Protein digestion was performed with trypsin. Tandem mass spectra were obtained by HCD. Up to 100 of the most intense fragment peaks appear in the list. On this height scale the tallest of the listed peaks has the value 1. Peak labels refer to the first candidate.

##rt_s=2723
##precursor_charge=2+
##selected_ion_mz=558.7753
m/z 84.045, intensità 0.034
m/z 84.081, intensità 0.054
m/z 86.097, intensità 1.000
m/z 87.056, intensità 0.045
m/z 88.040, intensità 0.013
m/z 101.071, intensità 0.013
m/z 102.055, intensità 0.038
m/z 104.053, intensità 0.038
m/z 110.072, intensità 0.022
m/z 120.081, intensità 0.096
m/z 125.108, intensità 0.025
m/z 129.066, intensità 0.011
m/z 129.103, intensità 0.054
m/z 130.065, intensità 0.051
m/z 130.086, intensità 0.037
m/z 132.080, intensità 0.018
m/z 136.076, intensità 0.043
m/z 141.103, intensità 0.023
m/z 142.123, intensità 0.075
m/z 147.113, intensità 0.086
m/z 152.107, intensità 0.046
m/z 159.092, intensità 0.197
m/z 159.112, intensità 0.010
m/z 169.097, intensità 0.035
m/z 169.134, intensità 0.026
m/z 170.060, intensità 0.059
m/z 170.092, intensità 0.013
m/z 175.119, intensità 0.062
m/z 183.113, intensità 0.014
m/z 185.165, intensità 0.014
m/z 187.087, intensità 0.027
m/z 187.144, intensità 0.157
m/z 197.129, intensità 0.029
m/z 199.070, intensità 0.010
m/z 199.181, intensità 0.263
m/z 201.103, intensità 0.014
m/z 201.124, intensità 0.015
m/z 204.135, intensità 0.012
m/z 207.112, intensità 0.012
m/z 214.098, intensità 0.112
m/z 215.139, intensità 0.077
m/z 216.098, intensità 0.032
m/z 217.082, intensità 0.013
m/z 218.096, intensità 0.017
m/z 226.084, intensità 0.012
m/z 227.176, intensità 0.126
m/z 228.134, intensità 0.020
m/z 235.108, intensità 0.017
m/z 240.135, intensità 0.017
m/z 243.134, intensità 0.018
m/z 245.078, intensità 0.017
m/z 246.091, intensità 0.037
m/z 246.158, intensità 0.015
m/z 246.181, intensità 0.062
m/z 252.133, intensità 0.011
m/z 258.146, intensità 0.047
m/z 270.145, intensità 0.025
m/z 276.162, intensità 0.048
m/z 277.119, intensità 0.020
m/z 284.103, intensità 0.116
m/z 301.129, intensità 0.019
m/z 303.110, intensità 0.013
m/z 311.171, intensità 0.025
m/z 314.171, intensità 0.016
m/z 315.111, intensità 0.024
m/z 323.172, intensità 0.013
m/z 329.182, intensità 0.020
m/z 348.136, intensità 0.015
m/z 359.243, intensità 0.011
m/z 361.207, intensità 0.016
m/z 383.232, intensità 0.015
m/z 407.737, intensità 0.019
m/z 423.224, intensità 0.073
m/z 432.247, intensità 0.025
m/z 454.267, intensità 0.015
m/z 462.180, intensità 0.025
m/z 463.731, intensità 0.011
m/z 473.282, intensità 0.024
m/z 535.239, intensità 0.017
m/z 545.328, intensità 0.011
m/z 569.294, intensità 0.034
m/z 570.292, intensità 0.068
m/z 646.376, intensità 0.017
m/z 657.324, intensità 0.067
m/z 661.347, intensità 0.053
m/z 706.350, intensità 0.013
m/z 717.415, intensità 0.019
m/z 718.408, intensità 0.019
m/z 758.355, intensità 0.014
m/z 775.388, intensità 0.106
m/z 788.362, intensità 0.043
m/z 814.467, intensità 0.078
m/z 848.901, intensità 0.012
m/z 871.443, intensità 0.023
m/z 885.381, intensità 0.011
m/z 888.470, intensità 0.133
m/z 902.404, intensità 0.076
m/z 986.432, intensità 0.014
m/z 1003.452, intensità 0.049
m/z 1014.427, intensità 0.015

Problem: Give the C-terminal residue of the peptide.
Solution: K (lysine).

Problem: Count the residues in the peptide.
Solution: Peptide length = 9 residues.

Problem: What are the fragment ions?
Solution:
* 147.113 = y1
* 423.224 = y3
* 570.292 = y4
* 657.324 = y5
* 788.362 = y6
* 902.404 = y7
* 1003.452 = y8
* 215.139 = b2
* 329.182 = b3
* 129.103 = y1-H2O
* 130.086 = y1-NH3
* 258.146 = y2-H2O
* 885.381 = y7-NH3
* 986.432 = y8-NH3
* 197.129 = b2-H2O
* 311.171 = b3-H2O
* 187.144 = a2
* 207.112 = int(SF-CO)
* 216.098 = int(TN)
* 218.096 = int(NM-CO)
* 235.108 = int(SF)
* 246.091 = int(NM)
* 277.119 = int(FE)
* 84.045 = E-H2O immonium
* 84.081 = K-NH3 immonium
* 86.097 = L/I immonium
* 87.056 = N immonium
* 102.055 = E immonium
* 104.053 = M immonium
* 120.081 = F immonium

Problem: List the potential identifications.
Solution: LTNMSFFEK 0.99
Apparently also in the isolation window: WNPATLADVK [z=2] - y2 246.181, b2 301.129, y3 361.207, y4 432.247, y5 545.328, y6 646.376, y7 717.415, y8 814.467